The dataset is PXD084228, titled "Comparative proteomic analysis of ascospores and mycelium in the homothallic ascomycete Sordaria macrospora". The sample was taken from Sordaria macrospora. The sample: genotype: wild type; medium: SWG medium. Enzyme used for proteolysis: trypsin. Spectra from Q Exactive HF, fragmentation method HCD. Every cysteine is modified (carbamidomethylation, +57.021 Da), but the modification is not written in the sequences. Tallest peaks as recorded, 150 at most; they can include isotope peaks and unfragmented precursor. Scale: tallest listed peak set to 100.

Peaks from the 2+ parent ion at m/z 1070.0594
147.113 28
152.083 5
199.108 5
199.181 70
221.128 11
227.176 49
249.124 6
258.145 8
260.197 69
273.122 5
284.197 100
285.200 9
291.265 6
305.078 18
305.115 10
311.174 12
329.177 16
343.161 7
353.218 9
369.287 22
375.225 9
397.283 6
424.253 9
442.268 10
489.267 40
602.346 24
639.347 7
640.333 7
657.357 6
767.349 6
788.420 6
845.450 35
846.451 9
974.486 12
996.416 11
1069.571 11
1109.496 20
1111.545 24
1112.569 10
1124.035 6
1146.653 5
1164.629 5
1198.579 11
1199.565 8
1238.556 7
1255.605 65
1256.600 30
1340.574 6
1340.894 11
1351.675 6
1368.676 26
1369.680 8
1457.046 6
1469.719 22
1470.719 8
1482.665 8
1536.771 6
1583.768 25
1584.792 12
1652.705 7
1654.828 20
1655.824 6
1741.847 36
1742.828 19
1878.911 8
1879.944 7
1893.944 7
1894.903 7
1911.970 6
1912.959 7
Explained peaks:
  147.113 y1
  260.197 y2
  375.225 y3
  489.267 y4
  602.346 y5
  788.420 y6
  845.450 y7
  974.486 y8
  1111.545 y9
  1198.579 y10
  1255.605 y11
  1368.676 y12
  1469.719 y13
  1583.768 y14
  1654.828 y15
  1741.847 y16
  1911.970 y18
  227.176 b2
  284.197 b3
  397.283 b4
  1164.629 b12
  1536.771 b15
  1878.911 b18
  1238.556 y11-NH3
  1351.675 y12-NH3
  1893.944 y18-H2O
  1894.903 y18-NH3
  199.181 a2
  369.287 a4
  258.145 int(GLS)
  343.161 int(IND)
  285.200 b3 M+1
  846.451 y7 M+1
  1256.600 y11 M+1
  1369.680 y12 M+1
  1470.719 y13 M+1
  1655.824 y15 M+1
  1912.959 y18 M+1
Proposed peptide: LIGLSANTLGSHEGWINDIK selected as M+1
Match confidence: strong
Other candidates: none found
Theoretical neutral mass: 2137.1168 Da | Explained intensity: 74%